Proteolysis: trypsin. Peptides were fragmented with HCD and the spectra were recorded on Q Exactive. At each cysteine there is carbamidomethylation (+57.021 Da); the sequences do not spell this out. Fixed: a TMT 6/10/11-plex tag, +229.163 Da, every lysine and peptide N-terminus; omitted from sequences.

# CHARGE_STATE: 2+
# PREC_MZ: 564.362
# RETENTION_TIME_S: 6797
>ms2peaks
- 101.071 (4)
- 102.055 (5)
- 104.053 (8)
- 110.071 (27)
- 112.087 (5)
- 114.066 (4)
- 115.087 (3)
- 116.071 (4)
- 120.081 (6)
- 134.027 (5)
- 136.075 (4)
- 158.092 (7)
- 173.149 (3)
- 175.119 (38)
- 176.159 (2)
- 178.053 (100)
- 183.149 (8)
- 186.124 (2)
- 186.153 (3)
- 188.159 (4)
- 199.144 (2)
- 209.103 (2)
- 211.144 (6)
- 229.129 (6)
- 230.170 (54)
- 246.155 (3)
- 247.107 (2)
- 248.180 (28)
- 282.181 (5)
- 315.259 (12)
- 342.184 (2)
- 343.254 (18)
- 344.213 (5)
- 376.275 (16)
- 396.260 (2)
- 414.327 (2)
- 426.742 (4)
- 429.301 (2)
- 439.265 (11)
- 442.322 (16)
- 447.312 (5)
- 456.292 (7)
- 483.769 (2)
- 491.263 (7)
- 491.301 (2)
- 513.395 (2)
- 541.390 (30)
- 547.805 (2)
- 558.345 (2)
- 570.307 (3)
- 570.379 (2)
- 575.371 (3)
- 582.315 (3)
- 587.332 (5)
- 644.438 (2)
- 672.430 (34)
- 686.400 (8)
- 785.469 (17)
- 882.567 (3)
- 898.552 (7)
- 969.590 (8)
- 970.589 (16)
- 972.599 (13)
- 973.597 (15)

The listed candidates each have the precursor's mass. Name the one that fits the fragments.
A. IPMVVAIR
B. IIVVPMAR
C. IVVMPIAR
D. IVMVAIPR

C; IVVMPIAR.

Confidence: 0.99
Fragment assignments: 230.170 intact tag, 175.119 y1, 672.430 b4, 541.390 b3, 343.254 b1, 785.469 y7, 442.322 b2, 315.259 a1, 439.265 y4-NH3, 686.400 y6, 104.053 imm(M), 158.092 y1-NH3, 456.292 y4, 229.129 y2-NH3, 112.087 imm(R-NH3), 587.332 y5, 282.181 PIA internal, 570.307 y5-NH3, 882.567 b6, 246.155 y2, 414.327 a2, 342.184 MPI internal, 513.395 a3, 644.438 a4